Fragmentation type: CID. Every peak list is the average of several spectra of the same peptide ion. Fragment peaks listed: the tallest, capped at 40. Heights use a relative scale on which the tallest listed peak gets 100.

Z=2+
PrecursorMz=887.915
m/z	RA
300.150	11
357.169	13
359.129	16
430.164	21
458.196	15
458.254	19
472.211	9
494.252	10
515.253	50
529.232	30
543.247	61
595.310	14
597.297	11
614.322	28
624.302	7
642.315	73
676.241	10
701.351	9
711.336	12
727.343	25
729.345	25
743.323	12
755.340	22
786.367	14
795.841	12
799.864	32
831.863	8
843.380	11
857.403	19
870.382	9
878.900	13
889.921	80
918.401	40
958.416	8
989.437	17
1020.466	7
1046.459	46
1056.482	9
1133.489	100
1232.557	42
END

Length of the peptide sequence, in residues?
Residue count: 17.

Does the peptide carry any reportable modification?
Yes, the peptide has carbamidomethylation on C11.

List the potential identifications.
IADGWVSGAYC[Carbamidomethyl]HPAISA
Conf.: very high

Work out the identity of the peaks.
300.150 [b3], 357.169 [b4], 359.129 [internal-DGW], 430.164 [internal-ADGW], 458.196 [internal-DGWV], 458.254 [y5], 515.253 [a5], 543.247 [b5], 595.310 [y6], 614.322 [a6], 624.302 [b6-H2O], 642.315 [b6], 701.351 [a7], 711.336 [b7-H2O], 729.345 [b7], 743.323 [b14^2], 755.340 [y7], 786.367 [b8], 795.841 [y15^2], 799.864 [b15^2], 843.380 [b16^2], 857.403 [b9], 878.900 [precursor-H2O^2], 918.401 [y8], 989.437 [y9], 1020.466 [b10], 1046.459 [y10], 1133.489 [y11], 1232.557 [y12]

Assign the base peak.
At m/z 1133.489: y11, corresponding to the last 11 residues (SGAYCHPAISA), charge 1+.

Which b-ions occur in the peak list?
b3, b4, b5, b6, b7, b8, b9, b10, b14, b15 and b16.

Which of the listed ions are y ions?
y5, y6, y7, y8, y9, y10, y11, y12 and y15.

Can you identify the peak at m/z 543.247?
The ion observed at m/z 543.247 is b5. It represents the first 5 residues (IADGW), charge 1+.